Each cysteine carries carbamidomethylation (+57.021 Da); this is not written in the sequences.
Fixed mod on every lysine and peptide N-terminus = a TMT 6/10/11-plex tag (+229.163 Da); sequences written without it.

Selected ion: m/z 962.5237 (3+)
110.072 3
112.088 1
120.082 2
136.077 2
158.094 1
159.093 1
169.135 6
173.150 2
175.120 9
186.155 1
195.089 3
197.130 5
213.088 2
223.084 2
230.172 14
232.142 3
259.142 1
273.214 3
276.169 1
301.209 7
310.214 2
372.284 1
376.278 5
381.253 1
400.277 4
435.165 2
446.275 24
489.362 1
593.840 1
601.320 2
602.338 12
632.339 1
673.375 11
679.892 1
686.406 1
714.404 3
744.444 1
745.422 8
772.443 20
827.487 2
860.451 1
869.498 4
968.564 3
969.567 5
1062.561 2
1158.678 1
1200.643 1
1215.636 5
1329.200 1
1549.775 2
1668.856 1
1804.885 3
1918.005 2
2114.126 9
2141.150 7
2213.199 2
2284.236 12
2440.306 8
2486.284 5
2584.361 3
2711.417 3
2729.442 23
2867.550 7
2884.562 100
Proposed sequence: no peptide assigned
Neutral mass: 2884.549 Da

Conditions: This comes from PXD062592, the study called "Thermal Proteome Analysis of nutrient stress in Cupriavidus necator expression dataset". The sample analysed here came from Cupriavidus necator H16. Sample conditions: strain: H16; material: cells. The protein sample was treated with trypsin for digestion. Mass spectrometer: Q Exactive. Fragments with a clear isotope pattern were recalculated as singly charged ions.